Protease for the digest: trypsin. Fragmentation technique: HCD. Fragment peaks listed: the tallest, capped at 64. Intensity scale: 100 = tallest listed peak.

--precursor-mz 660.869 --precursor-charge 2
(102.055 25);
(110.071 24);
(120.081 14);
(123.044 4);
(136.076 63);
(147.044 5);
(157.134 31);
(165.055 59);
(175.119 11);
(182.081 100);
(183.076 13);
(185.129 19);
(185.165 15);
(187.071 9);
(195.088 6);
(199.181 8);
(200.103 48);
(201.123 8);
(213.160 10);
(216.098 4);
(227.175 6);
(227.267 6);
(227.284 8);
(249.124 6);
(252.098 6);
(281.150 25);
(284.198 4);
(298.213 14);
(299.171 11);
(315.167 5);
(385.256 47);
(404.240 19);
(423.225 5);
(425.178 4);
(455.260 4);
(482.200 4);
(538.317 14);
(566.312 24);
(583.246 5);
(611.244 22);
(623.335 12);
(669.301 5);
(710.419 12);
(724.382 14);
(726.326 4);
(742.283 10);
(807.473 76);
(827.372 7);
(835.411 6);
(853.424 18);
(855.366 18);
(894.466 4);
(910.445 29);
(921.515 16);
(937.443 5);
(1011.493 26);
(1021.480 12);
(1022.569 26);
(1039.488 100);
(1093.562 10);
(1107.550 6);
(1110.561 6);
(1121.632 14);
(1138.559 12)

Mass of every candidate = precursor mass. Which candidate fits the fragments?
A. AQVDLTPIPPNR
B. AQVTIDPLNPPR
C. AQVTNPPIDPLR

AQVTNPPIDPLR, listed as C.

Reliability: 99%
Annotation: 807.473 is y7; 200.103 is b2; 385.256 is y3; 1022.569 is y9; 404.240 is y7^2+; 921.515 is y8; 1121.632 is y10; 183.076 is b2-NH3; 710.419 is y6; 175.119 is y1; 299.171 is b3; 423.225 is int. PPID; 315.167 is int. VTN